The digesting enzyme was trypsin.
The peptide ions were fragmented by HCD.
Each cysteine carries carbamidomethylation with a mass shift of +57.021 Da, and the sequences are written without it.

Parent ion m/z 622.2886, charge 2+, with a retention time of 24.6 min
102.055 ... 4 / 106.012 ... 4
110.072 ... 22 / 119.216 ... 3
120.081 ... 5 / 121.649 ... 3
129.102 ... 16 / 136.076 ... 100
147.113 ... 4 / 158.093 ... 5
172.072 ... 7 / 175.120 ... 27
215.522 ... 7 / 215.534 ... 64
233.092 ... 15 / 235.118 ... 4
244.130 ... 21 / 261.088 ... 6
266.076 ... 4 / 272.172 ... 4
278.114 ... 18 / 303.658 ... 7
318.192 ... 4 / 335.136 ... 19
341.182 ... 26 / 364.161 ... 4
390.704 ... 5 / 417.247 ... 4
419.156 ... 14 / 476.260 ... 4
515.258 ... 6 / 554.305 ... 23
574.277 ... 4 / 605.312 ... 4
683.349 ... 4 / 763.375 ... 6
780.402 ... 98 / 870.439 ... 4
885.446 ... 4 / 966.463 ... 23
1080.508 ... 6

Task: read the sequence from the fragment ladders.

Precursor m/z 622.2886 at 2+ works out to 1242.563 Da neutral mass.

y ladder, read from the C-terminal end, beginning with water plus a proton (19.018):
y1 175.120: +156.102 = R
y3 417.247: +242.127 = a gap that could be E + L/I, or K + N
y4 554.305: +137.058 = H
y5 683.349: +129.044 = E
y6 780.402: +97.053 = P
y? 966.463: +186.061 = a gap that could be W, or A + D, or E + G
y? 1080.508: +114.045 = N
From the last y ion to the intact peptide (MH+): 163.06 = Y

b fragments, read from the N-terminus, starting with one proton (1.007):
b2 278.114: +277.107 = a gap that could be N + Y
b3 335.136: +57.022 = G

Given the precursor mass, the b ion at 335.136 and the y ion at 780.402 break bonds that are 129.04 apart: E

Together the steps give YNGEPEH<gap 242.127>R, with each open stretch written as its mass.

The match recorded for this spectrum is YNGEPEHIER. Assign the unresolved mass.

Gap 242.127 -> IE (242.127)
The peptide's calculated mass is 1242.563 Da.

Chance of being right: 99%
Ions assigned: [(102.055, "immonium E"), (110.072, "immonium H"), (136.076, "immonium Y"), (158.093, "y1-NH3"), (172.072, "internal-NG"), (175.120, "y1"), (261.088, "b2-NH3"), (278.114, "b2"), (335.136, "b3"), (364.161, "internal-PEH"), (390.704, "y6++"), (417.247, "y3"), (554.305, "y4"), (683.349, "y5"), (763.375, "y6-NH3"), (780.402, "y6"), (966.463, "y8"), (1080.508, "y9")]